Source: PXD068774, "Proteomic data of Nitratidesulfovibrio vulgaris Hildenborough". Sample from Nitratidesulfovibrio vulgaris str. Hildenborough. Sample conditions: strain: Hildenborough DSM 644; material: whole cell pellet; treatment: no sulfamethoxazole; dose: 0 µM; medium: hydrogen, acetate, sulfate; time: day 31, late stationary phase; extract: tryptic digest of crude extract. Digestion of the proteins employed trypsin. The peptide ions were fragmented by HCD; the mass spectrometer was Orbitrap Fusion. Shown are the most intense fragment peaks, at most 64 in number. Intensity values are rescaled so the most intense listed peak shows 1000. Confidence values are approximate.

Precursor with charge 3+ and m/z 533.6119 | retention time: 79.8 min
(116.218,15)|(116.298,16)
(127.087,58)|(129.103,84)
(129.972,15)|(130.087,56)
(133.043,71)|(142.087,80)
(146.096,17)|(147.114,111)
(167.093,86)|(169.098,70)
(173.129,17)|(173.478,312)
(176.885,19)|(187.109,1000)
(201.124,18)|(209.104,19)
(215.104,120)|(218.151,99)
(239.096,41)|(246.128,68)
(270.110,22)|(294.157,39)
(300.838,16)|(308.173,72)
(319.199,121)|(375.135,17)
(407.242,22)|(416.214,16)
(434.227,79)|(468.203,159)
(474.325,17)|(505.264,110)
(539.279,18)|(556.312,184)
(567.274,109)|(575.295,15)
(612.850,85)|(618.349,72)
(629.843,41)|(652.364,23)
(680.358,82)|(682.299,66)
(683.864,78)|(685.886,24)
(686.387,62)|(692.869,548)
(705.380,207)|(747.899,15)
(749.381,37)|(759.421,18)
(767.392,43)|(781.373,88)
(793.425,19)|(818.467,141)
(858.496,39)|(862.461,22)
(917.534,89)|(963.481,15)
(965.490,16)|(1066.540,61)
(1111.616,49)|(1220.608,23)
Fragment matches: 147.114 is y1, 218.151 is y2, 319.199 is y3, 434.227 is y4, 505.264 is y5, 618.349 is y6, 705.380 is y7, 818.467 is y8, 917.534 is y9, 1111.616 is y10, 556.312 is y10 2+, 612.850 is y11 2+, 692.869 is y12 2+, 215.104 is b2, 375.135 is b3, 682.299 is b5, 781.373 is b6, 129.103 is y1-H2O, 130.087 is y1-NH3, 201.124 is y2-NH3, 416.214 is y4-H2O, 209.104 is y4-NH3 2+, 683.864 is y12-H2O 2+, 963.481 is b8-H2O, 187.109 is a2, 294.157 is int(H(+57.02)V), 308.173 is int(IH(+57.02)), 407.242 is int(IH(+57.02)V), 468.203 is int(C(+57.02)IH(+57.02)), 567.274 is int(VC(+57.02)IH(+57.02)), 133.043 is Imm-C(cam)
Top candidate: DVC(+57.02)IH(+57.02)VISLADTAK - 0.90
Mods: carbamidomethylation on C3 and carbamidomethylation on H5
Theoretical neutral mass: 1597.8134 Da
Share of listed intensity explained: 73%
Bond coverage: 12 of 13
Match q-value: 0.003
Source protein: OmpA family protein (DVU_1422, Q72C62)
Protein positions: 181-194
Observed mass: 1597.814 Da
Residues whose order the peaks leave open: D1-V2